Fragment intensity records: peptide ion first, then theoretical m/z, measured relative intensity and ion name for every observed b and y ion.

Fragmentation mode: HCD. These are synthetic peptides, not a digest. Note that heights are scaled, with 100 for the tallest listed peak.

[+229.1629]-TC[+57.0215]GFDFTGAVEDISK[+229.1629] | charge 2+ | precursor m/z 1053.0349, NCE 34
331.218 | 30% b1
376.276 | 45% y1
463.308 | 60% y2
491.249 | 20% b2
548.270 | 13% b3
576.392 | 91% y3
691.419 | 27% y4
695.338 | 18% b4
810.365 | 100% b5
820.461 | 26% y5
919.530 | 15% y6
957.434 | 17% b6
990.567 | 8% y7
1047.588 | 28% y8
1058.481 | 20% b7
1115.503 | 10% b8
1148.636 | 18% y9
1186.540 | 18% b9
1285.608 | 13% b10
1295.704 | 34% y10
1410.731 | 7% y11
1414.651 | 9% b11
1529.678 | 25% b12
1557.800 | 2% y12
1614.821 | 6% y13
1642.762 | 4% b13
1729.794 | 2% b14
1774.852 | 3% y14

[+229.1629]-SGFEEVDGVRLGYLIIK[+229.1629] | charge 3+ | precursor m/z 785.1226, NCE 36
317.202 | 6% b1
374.224 | 2% b2
376.276 | 24% y1
489.360 | 12% y2
521.292 | 4% b3
602.444 | 10% y3
650.335 | 8% b4
653.335 | 6% b10++
680.948 | 100% y10++
715.528 | 8% y4
779.377 | 8% b5
787.995 | 6% y12++
819.920 | 2% b13++
852.516 | 6% y13++
876.462 | 6% b14++
878.446 | 6% b6
917.038 | 2% y14++
933.004 | 8% b15++
935.613 | 8% y6
989.546 | 6% b16++
990.572 | 4% y15++
993.473 | 48% b7
1019.083 | 4% y16++
1048.697 | 6% y7
1050.494 | 4% b8
1149.562 | 2% b9

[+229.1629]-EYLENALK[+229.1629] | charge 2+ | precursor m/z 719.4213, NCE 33
359.213 | 100% b1
376.276 | 95% y1
489.360 | 49% y2
522.276 | 73% b2
560.397 | 33% y3
635.360 | 51% b3
674.440 | 65% y4
764.403 | 55% b4
803.482 | 54% y5
878.446 | 37% b5
916.567 | 46% y6
949.483 | 59% b6
1062.567 | 46% b7
1079.630 | 58% y7

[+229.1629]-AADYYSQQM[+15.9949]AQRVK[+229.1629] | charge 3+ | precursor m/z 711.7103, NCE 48
301.207 | 33% b1
316.226 | 1% y3++
372.244 | 16% b2
376.276 | 43% y1
380.256 | 3% y4++
415.774 | 8% y5++
475.344 | 24% y2
487.271 | 100% b3
631.445 | 2% y3
650.335 | 35% b4
759.504 | 2% y4
813.398 | 11% b5
830.541 | 3% y5
900.430 | 6% b6
1028.489 | 3% b7

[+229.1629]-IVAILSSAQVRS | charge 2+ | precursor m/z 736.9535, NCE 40
262.151 | 7% y2
343.254 | 100% b1
361.219 | 5% y3
442.323 | 55% b2
489.278 | 5% y4
513.360 | 68% b3
560.315 | 6% y5
626.444 | 57% b4
647.347 | 10% y6
684.432 | 5% b11++
734.379 | 15% y7
739.528 | 23% b5
826.560 | 10% b6
847.463 | 22% y8
913.592 | 5% b7
960.547 | 14% y9
984.629 | 4% b8
1031.584 | 31% y10
1112.688 | 6% b9
1130.653 | 49% y11

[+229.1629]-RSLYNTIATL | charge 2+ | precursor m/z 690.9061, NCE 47
132.102 | 20% y1
233.150 | 32% y2
386.271 | 17% b1
432.250 | 100% b5++
473.303 | 7% b2
482.774 | 39% b6++
539.316 | 7% b7++
574.835 | 2% b8++
586.387 | 12% b3
749.451 | 18% b4
863.494 | 34% b5
964.541 | 16% b6
1077.625 | 2% b7

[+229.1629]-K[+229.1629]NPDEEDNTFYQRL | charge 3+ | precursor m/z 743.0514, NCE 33
294.218 | 14% b1++
351.239 | 21% b2++
457.279 | 100% b4++
521.800 | 21% b5++
579.325 | 7% y4
586.322 | 14% b6++
643.835 | 43% b7++
700.857 | 21% b8++
726.393 | 7% y5
751.380 | 29% b9++
824.915 | 21% b10++
906.446 | 7% b11++
941.484 | 21% y7
1314.596 | 14% y10

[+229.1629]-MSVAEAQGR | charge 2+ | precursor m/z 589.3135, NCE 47
175.119 | 100% y1
232.140 | 13% y2
360.199 | 8% y3
361.211 | 19% b1
431.236 | 40% y4
448.243 | 42% b2
547.311 | 41% b3
618.348 | 50% b4
631.316 | 12% y6
730.384 | 6% y7
747.391 | 45% b5
817.416 | 18% y8
1003.508 | 9% b8

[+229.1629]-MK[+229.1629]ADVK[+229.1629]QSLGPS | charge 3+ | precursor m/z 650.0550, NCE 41
203.103 | 70% y2
260.124 | 22% y3
359.738 | 7% b2++
361.211 | 14% b1
395.257 | 5% b3++
452.770 | 100% b4++
502.304 | 11% b5++
680.933 | 23% b6++
718.469 | 11% b2
744.962 | 32% b7++
788.478 | 31% b8++
789.506 | 6% b3
794.477 | 9% y11++
845.020 | 10% b9++
873.531 | 13% b10++
904.533 | 55% b4
945.557 | 6% y7
1003.601 | 13% b5
1044.625 | 14% y8
1159.652 | 4% y9
1230.689 | 4% y10

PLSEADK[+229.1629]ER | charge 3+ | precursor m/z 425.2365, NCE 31
175.119 | 12% y1
211.144 | 6% b2
298.176 | 1% b3
331.213 | 16% y3++
388.727 | 2% y4++
424.245 | 9% y5++
488.767 | 6% y6++
532.283 | 100% y7++
588.825 | 62% y8++

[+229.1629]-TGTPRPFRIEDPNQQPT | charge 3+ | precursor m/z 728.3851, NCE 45
120.066 | 12% y1
217.118 | 100% y2
331.218 | 19% b1
371.724 | 17% b5++
388.239 | 25% b2
489.287 | 60% b3
493.785 | 5% b7++
571.835 | 11% b8++
628.377 | 5% b9++
692.899 | 33% b10++
750.412 | 52% b11++
798.938 | 3% b12++
847.934 | 8% y14++
855.960 | 9% b13++
919.989 | 3% b14++

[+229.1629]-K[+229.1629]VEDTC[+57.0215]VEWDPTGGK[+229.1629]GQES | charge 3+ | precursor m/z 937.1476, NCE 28
408.273 | 2% b3++
446.240 | 1% y7++
465.787 | 16% b4++
496.764 | 1% y8++
516.310 | 2% b5++
545.291 | 32% y9++
587.428 | 1% b1
596.326 | 11% b6++
602.804 | 5% y10++
645.860 | 16% b7++
695.844 | 4% y11++
710.381 | 50% b8++
760.365 | 1% y12++
777.430 | 2% y5
803.421 | 16% b9++
834.452 | 4% y6
860.934 | 100% b10++
891.473 | 9% y7
909.461 | 3% b11++
959.985 | 4% b12++
988.495 | 1% b13++
992.521 | 4% y8
1089.574 | 42% y9
1204.601 | 12% y10
1290.713 | 3% b7
1390.680 | 4% y11
1419.755 | 4% b8
1519.723 | 2% y12
1720.862 | 3% b10

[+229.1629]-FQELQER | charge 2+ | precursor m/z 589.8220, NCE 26
175.119 | 91% y1
304.162 | 4% y2
377.239 | 30% b1
432.220 | 4% y3
505.297 | 17% b2
545.304 | 52% y4
634.340 | 74% b3
674.347 | 9% y5
747.424 | 48% b4
802.405 | 39% y6
875.482 | 48% b5
1004.525 | 100% b6

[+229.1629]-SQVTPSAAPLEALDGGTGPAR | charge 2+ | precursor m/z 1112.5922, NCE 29
175.119 | 6% y1
317.202 | 13% b1
343.209 | 3% y3
400.230 | 5% y4
445.261 | 34% b2
501.278 | 1% y5
544.329 | 51% b3
558.299 | 2% y6
615.321 | 100% y7
645.377 | 86% b4
730.348 | 5% y8
790.407 | 2% y17++
829.462 | 9% b6
840.931 | 2% y18++
843.432 | 4% y9
900.499 | 22% b7
914.469 | 14% y10
954.495 | 1% y20++
971.536 | 40% b8
1043.512 | 4% y11
1156.596 | 2% y12
1181.673 | 4% b10
1253.648 | 41% y13
1310.715 | 7% b11
1324.686 | 16% y14
1381.752 | 4% b12
1395.723 | 7% y15
1482.755 | 6% y16
1494.837 | 3% b13
1579.807 | 79% y17
1609.864 | 27% b14
1666.885 | 1% b15
1680.855 | 27% y18
1779.924 | 9% y19
1824.954 | 1% b17
1881.976 | 1% b18
1907.982 | 4% y20